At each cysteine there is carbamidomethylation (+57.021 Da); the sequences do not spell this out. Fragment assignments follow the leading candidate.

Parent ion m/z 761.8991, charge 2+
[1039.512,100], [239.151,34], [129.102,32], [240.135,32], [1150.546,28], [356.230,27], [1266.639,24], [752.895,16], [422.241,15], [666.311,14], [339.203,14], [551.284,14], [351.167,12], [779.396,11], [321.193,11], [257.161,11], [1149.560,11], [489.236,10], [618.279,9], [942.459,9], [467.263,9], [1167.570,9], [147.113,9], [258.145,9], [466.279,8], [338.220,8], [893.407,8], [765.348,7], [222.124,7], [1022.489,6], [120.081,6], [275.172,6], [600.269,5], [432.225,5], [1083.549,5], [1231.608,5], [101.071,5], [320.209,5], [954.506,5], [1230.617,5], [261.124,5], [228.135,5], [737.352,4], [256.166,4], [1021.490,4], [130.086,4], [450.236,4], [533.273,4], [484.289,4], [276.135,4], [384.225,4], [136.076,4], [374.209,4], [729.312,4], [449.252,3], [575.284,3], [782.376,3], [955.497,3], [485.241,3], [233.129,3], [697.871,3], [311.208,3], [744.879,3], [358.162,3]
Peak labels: y1 (147.113) | y2 (275.172) | y8 (1039.512) | y9 (1167.570) | b3 (356.230) | b4 (484.289) | b7 (893.407) | y1-H2O (129.102) | y1-NH3 (130.086) | y2-H2O (257.161) | y2-NH3 (258.145) | y8-H2O (1021.490) | y9-H2O (1149.560) | y9-NH3 (1150.546) | y9-H2O 2+ (575.284) | b3-H2O (338.220) | b3-NH3 (339.203) | b4-H2O (466.279) | b4-NH3 (467.263) | b10-H2O (1230.617) | b10-NH3 (1231.608) | precursor-H2O 2+ (752.895) | immonium Q (101.071)
Ranking:
- IKNQN(deam)T(ph)LELLQK | 65%
- IKNQNT(ph)LELLQK as its M+1 isotope | 25%
Deamidation and a 13C precursor both add about 1 Da.
Precursor neutral mass: 1521.784 Da

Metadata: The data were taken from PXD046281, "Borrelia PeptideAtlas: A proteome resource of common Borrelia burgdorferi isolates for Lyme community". Sampled organism(s): Borreliella burgdorferi.